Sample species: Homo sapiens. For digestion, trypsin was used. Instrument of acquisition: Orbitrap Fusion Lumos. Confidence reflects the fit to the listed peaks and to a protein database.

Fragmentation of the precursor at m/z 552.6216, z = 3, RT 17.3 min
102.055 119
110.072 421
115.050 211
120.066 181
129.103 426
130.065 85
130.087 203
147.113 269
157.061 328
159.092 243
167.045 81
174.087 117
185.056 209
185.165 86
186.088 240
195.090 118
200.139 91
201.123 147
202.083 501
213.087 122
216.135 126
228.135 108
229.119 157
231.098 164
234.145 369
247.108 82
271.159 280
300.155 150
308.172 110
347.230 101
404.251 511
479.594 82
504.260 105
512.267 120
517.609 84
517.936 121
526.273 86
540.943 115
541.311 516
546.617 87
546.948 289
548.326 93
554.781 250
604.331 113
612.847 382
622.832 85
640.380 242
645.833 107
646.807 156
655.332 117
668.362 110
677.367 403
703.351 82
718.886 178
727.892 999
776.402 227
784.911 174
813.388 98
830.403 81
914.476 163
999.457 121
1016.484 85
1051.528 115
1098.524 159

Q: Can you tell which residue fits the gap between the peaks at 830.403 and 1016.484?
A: Observed 186.081, residue mass 186.079, matched to tryptophan (W).

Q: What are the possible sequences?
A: SNTEERLWVHGLSK - firm

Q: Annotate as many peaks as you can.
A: y12(2+) at 727.892 | y5 at 541.311 | y4 at 404.251 | b2 at 202.083 | y1-18 at 129.103 | imm. H at 110.072 | y11(2+) at 677.367 | y10(2+) at 612.847 | y2 at 234.145 | precursor-17(3+) at 546.948 | y5(2+) at 271.159 | y1 at 147.113 | imm. W at 159.092 | y6 at 640.380 | y13-17(2+) at 776.402 | b2-17 at 185.056 | y1-17 at 130.087 | y12-18(2+) at 718.886 | y13(2+) at 784.911 | TE internal at 231.098 | b9-17 at 1098.524 | b11-17(2+) at 646.807 | LS internal at 201.123 | y2-18 at 216.135 | TE-18 internal at 213.087 | b8-17 at 999.457 | imm. E at 102.055 | HG internal at 195.090 | a2 at 174.087 | y10-17(2+) at 604.331 | HGL internal at 308.172 | y11-18(2+) at 668.362 | y3 at 347.230 | y9(2+) at 548.326 | precursor-18(3+) at 546.617 | b8 at 1016.484 | b12-17(2+) at 703.351 | b7 at 830.403

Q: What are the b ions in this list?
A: b2, b7 and b8.

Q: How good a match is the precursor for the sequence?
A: m/z calculated: 552.6215. Resulting error: +0.2 ppm.

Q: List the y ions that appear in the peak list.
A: y1, y2, y3, y4, y5, y6, y9, y10, y11, y12 and y13.